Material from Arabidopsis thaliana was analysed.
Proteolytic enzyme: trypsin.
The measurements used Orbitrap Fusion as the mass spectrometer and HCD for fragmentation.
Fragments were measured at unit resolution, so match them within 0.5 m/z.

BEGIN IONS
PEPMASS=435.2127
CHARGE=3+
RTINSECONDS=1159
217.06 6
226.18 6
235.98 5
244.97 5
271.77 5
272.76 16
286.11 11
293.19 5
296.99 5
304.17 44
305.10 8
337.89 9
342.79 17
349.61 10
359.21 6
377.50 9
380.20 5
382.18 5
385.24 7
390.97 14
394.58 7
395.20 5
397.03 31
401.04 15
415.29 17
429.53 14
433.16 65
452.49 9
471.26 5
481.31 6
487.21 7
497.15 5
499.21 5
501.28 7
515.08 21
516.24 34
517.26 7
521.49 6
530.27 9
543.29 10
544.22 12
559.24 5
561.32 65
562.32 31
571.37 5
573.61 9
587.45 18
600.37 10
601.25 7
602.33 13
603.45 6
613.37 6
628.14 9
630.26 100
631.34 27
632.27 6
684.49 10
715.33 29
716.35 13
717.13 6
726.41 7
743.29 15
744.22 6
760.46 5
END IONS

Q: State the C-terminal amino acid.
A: It is arginine (R).

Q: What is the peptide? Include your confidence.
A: {"DERDNIKEER": "99%"}

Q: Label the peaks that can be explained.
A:
y2 304.17
y5(2+) 337.89
b9(3+) 377.50
y9(3+) 397.03
b3 401.04
prec-H2O(3+) 429.53
y3 433.16
y7(2+) 452.49
b4-NH3 499.21
b4 516.24
b4 M+1 517.26
y8(2+) 530.27
y4-H2O 543.29
y4 561.32
y4 M+1 562.32
b5 630.26
b5 M+1 631.34
b6 743.29
b6 M+1 744.22

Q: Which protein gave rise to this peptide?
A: Protein CROWDED NUCLEI 4 (CRWN4, Q9FLH0), residues 565 to 574 (shared; other genes: 5).